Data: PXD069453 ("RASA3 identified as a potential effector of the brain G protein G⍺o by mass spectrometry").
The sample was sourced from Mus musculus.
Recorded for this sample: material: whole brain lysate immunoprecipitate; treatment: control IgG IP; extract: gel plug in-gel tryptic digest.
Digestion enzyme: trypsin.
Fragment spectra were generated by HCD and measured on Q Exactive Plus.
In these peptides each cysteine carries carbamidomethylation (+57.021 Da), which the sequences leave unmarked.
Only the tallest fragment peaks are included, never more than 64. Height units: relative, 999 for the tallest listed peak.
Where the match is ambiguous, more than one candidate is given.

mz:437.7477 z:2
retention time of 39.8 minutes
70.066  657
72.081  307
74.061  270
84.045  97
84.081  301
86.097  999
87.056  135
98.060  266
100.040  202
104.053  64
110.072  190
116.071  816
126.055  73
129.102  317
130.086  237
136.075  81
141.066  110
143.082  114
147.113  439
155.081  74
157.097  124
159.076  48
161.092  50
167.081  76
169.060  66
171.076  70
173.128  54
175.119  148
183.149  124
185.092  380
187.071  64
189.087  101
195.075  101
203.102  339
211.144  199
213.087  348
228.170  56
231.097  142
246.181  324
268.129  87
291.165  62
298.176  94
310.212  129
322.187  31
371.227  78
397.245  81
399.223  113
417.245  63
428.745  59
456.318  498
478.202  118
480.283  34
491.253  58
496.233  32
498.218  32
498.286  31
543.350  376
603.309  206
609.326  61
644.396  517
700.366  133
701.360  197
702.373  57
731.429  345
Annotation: y1 (147.113), y2 (246.181), y4 (456.318), y5 (543.350), y6 (644.396), y7 (731.429), b2 (231.097), y1-18 (129.102), y1-17 (130.086), y2-18 (228.170), b2-18 (213.087), b5-18 (498.218), a1 (116.071), a2 (203.102), parent-18^2 (428.745), internal SP-28 (157.097), internal ST-28 (161.092), internal SP-18 (167.081), internal ST-18 (171.076), internal PI-28 (183.149), internal SP (185.092), internal ST (189.087), internal PI (211.144), internal SPI (298.176), internal PIV (310.212), internal SPIV (397.245), internal TSPI (399.223), immonium P (70.066), immonium V (72.081), immonium T (74.061), immonium K-17 (84.081), immonium L/I (86.097)
Putative IDs:
  [Acetyl]-TSTSPIVK (prob. 90%)
Modified residues: acetylation on the N-terminus | Calculated monoisotopic mass: 873.4807 Da | Precursor mass error: +0.1 ppm | Matched intensity: 74% | Backbone bonds with an ion: 6 of 7 | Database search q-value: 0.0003